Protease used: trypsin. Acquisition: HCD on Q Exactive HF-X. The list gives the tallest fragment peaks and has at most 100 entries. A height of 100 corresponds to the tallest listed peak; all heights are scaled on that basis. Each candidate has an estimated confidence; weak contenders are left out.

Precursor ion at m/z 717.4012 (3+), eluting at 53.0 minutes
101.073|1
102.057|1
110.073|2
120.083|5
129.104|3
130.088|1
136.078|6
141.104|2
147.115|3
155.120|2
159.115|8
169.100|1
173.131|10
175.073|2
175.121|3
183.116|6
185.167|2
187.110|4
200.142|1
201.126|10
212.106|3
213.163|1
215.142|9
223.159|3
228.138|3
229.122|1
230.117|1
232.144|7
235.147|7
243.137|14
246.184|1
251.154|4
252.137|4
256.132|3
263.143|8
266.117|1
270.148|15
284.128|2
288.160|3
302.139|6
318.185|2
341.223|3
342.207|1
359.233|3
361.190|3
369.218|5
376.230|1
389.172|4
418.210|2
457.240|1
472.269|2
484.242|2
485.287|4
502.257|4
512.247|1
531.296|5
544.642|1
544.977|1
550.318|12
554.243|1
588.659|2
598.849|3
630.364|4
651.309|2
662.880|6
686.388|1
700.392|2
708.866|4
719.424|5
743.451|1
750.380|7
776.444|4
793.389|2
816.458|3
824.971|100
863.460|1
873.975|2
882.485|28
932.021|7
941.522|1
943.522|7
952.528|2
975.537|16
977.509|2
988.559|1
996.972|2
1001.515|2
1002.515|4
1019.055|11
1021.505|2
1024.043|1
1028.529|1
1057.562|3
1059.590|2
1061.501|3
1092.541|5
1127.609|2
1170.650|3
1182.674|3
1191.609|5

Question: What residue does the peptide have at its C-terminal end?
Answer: Arginine (R)

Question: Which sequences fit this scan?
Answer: LSSVDPNLQNIPIRLEEGR - 99%

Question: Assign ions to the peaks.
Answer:
101.073,Q immonium
102.057,E immonium
159.115,int. SV-CO
169.100,int. SV-H2O
173.131,a2
175.073,int. SS
175.121,y1
183.116,b2-H2O
187.110,int. SV
200.142,int. NL-CO
201.126,b2
212.106,int. PN
228.138,int. NL
232.144,y2
270.148,b3-H2O
284.128,int. SVD-H2O
288.160,b3
302.139,int. SVD
361.190,y3
369.218,b4-H2O
389.172,int. SSVD
484.242,b5-H2O
485.287,y8(2+)
502.257,b5
598.849,y10(2+)
662.880,y11(2+)
719.424,y12(2+)
776.444,y13(2+)
816.458,y14-NH3(2+)
824.971,y14(2+)
873.975,y15-NH3(2+)
882.485,y15(2+)
932.021,y16(2+)
952.528,y8-NH3
975.537,y17(2+)
1019.055,y18(2+)
Further peaks fit a co-eluting peptide: IEVDNIVM[Oxidation]EEVK (2+), giving y1 147.115, b2 243.137, y2 246.184, b3 342.207, y5 651.309, y6 750.380, y7 863.460, y8 977.509, y9 1092.541, y10 1191.609